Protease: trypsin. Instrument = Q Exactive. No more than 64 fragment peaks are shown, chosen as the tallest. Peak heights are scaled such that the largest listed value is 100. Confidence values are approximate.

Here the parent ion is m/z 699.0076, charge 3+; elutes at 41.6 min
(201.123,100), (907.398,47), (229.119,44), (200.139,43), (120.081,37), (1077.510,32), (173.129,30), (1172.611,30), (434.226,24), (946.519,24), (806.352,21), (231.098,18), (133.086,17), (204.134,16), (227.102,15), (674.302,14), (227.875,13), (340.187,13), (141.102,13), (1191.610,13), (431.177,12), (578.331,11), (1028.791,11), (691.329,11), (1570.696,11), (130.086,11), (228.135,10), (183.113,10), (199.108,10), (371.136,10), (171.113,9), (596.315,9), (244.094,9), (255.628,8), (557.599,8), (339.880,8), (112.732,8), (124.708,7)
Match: DLVTEEAFLGITDQETEGK
Chance of being right: 0.90
Runners-up: none in contention
Chemical formula: C90H143N21O36 | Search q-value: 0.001 | Measured neutral mass: 2094.001 Da | Residues the ladder does not order: D1-L2, V3-L9, G10-I11, Q14-E15, T16-E17, G18-K19
Peaks accounted for:
- y2 +GK, 204.134
- y4 +TE, 434.226
- y6 +QE, 691.329
- y7 +D, 806.352
- y8 +T, 907.398
- y10 +GI, 1077.510
- b2 +DL, 229.119
- y1-NH3, 130.086
- y6-NH3, 674.302
- a2, 201.123
- LG internal, 171.113
- TE internal, 231.098
- DQ internal, 244.094
- TEEA internal, 431.177
- imm F, 120.081